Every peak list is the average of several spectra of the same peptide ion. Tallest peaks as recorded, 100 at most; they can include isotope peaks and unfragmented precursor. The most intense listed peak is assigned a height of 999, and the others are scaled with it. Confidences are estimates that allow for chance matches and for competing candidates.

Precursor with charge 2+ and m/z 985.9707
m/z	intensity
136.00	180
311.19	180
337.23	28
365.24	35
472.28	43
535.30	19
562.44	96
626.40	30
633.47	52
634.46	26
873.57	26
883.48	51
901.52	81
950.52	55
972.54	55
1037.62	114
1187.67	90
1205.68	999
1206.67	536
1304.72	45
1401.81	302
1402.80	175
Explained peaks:
y13: 1205.68
y13 M+1: 1206.67
y15: 1401.81
b2: 311.19
y15 M+1: 1402.80
y11: 1037.62
y6: 562.44
y13-H2O: 1187.67
y10: 950.52
y7: 633.47
y14: 1304.72
y7 M+1: 634.46
Proposed peptide: YFGSDPVPASTDTATGVASK, good
PTMs: none
Molecular formula: C86H131N21O32
Theoretical neutral mass: 1969.9269 Da
Backbone bonds with an ion: 8 of 19

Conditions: organism=Zea mays. The experiment used HCD for fragmentation. Fragment m/z values are accurate only to about 0.5.